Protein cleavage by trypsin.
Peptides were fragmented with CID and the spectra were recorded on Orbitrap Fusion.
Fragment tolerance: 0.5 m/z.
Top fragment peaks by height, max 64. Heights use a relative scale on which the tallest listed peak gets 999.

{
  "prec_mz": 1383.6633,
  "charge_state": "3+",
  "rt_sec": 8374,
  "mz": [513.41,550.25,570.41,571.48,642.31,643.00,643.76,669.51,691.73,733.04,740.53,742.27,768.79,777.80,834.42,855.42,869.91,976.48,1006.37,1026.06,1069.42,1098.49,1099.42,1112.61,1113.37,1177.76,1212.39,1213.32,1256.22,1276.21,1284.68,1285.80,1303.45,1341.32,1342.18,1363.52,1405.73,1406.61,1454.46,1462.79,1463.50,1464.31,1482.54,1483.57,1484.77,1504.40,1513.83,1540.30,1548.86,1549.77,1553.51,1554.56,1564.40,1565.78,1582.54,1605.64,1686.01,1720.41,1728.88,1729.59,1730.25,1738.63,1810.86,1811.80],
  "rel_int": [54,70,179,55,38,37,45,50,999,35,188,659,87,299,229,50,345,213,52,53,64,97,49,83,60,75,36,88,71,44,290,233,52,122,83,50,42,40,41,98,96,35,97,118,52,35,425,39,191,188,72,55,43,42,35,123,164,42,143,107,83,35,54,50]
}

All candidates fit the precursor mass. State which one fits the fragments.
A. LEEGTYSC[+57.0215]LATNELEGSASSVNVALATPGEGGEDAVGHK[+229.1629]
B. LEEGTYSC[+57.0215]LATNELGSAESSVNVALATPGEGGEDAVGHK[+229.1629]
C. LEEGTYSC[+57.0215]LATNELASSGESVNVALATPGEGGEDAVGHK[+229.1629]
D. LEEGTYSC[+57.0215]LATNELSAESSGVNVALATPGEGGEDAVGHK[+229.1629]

(B)
Matched fragment ions of the b and y series: 26 for A, 28 for B, 25 for C and 24 for D.

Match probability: 0.99
Identified fragments: 513.41: y2, 570.41: y3, 571.48: y3 13C, 643.00: y11++, 669.51: y4, 691.73: y12++, 740.53: y5, 742.27: y21+++, 834.42: y15++, 855.42: y6, 869.91: y16++, 1098.49: y9, 1099.42: y9 13C, 1112.61: y21++, 1256.22: y24++, 1284.68: y11, 1285.80: y11 13C, 1341.32: y26++, 1405.73: y27++, 1462.79: y28++, 1504.40: y29-H2O++, 1548.86: y30++, 1605.64: y31++, 1728.88: y33++